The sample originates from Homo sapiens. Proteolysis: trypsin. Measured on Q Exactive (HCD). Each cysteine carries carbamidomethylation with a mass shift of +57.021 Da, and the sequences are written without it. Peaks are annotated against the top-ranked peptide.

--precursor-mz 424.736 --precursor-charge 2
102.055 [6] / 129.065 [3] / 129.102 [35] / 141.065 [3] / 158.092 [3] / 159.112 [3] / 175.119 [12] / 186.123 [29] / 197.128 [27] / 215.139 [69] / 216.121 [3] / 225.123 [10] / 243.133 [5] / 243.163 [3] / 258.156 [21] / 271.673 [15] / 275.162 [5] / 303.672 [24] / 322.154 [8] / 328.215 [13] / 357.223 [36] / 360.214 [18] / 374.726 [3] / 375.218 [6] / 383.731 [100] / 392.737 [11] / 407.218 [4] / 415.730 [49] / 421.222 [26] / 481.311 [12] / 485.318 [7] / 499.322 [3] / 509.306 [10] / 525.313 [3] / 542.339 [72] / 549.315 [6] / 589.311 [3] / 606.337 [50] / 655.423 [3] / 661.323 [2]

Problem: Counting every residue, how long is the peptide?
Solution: It contains 7 residues.

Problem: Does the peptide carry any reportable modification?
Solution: The answer is yes: oxidation on M6.

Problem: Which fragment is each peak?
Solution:
102.055 → a1
158.092 → y1-NH3
175.119 → y1
186.123 → internal GK
215.139 → a2
225.123 → b2-H2O
243.133 → b2
243.163 → y4-CH4SO++
258.156 → y2-CH4SO
271.673 → y5-CH4SO++
275.162 → y4++
303.672 → y5++
322.154 → y2
328.215 → y6-CH4SO++
357.223 → y3-CH4SO
360.214 → y6++
392.737 → p-CH4SO++
415.730 → p-H2O++
421.222 → y3
485.318 → y4-CH4SO
509.306 → b5-H2O
542.339 → y5-CH4SO
549.315 → y4
589.311 → y5-NH3
606.337 → y5
655.423 → y6-CH4SO

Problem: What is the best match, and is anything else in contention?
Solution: ELGKVM[+15.9949]R, 0.99

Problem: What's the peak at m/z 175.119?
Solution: The ion y1 gives the peak at m/z 175.119; it corresponds to the last residue (R), charge 1+.

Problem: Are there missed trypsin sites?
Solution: The missed-cleavage count is 1, with no cut after K4.

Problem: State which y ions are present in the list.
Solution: y1, y2, y3, y4, y5 and y6.